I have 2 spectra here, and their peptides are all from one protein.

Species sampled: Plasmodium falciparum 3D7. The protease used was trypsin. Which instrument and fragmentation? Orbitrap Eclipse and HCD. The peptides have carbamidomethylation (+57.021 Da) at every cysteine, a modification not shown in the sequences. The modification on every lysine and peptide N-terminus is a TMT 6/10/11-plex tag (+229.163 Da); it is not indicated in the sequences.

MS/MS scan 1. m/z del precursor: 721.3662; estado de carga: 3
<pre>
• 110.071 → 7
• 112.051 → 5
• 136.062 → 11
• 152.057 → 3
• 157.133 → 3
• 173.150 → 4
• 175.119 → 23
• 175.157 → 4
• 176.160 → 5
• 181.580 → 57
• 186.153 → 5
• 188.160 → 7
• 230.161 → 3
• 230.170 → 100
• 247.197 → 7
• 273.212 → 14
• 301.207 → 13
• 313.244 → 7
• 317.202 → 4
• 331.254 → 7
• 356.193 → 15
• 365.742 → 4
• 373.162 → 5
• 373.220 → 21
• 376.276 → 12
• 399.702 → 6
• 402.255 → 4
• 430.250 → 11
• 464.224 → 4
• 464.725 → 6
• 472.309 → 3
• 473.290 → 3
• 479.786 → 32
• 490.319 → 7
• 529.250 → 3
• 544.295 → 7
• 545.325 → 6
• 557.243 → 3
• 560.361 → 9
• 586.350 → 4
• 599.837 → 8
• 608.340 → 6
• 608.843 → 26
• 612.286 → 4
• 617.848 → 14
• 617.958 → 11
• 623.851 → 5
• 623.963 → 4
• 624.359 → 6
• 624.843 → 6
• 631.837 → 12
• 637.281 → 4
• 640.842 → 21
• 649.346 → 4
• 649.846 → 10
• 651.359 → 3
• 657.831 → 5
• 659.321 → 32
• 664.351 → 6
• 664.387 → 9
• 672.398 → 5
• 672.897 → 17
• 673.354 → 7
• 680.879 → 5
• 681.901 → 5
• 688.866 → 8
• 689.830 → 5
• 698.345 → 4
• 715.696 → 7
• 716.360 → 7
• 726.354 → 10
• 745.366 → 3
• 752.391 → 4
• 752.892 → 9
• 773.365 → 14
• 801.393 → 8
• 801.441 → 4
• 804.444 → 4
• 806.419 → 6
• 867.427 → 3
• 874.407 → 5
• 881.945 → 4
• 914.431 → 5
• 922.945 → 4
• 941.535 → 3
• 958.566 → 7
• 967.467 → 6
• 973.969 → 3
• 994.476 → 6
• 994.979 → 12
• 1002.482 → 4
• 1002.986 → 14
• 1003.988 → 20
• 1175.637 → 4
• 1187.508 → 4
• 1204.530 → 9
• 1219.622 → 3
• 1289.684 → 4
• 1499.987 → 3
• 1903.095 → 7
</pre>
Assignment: AENDNTNTDNNKPTR - 0.99
Assignments: y1 +R 175.12; y3 +PT 373.22; y4^2+ +K 365.74; y6 +NN 958.57; y6^2+ 479.79; y11^2+ 752.39; b1 +A 301.21; b2 +E 430.25; b3 +N 544.30; b4 +D 659.32; b5 +N 773.37; b6 +T 874.41; b9 +NTD 1204.53; y3-NH3 356.19; y6-NH3 941.54; y12-NH3^2+ 801.39; b9-NH3 1187.51; a1 273.21; a2 402.26; a5 745.37; precursor-NH3^3+ 715.70; int(NNK) 586.35; intact tag 230.17

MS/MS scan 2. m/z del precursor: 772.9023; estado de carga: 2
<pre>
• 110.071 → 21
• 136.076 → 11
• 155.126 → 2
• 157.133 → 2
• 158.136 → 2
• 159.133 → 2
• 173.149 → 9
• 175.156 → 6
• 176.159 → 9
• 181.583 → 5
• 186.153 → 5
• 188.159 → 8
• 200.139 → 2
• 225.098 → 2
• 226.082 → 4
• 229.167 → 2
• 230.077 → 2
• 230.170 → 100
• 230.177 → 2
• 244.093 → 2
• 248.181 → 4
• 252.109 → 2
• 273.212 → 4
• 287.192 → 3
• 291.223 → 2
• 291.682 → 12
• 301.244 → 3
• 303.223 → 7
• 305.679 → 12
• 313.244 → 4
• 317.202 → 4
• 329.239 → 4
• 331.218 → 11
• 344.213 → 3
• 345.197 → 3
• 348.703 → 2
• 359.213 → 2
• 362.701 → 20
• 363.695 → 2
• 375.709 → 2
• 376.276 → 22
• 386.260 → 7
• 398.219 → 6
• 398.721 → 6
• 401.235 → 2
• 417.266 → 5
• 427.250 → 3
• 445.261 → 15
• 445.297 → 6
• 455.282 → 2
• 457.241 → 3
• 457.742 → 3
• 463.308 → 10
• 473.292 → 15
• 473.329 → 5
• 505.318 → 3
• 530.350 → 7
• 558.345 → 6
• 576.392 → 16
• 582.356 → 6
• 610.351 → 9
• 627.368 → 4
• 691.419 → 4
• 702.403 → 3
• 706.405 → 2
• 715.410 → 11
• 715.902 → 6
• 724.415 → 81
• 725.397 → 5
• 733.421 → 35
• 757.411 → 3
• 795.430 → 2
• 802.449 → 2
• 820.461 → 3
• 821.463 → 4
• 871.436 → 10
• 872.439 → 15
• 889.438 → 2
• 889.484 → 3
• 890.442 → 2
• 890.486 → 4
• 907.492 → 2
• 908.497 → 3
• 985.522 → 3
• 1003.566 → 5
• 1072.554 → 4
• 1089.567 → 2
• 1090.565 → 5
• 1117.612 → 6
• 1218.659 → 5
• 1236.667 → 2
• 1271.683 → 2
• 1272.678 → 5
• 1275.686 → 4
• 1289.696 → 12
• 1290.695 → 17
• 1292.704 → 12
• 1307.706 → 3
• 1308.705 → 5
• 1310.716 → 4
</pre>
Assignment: TNIS(+79.97)EDLSK - 0.99
Assignments: y1 +K 376.28; y2 +S 463.31; y3 +L 576.39; y4 +D 691.42; y5 +E 820.46; b1 +T 331.22; b2 +N 445.26; b3 +I 558.35; y2-H2O 445.30; y5-H2O 802.45; y6-H3PO4 889.48; b2-H2O 427.25; b4-H3PO4 627.37; b6-H3PO4 871.44; a1 303.22; a2 417.27; a3 530.35; intact tag 230.17

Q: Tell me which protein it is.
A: Guanylate cyclase alpha (GCalpha, Q8IHY1).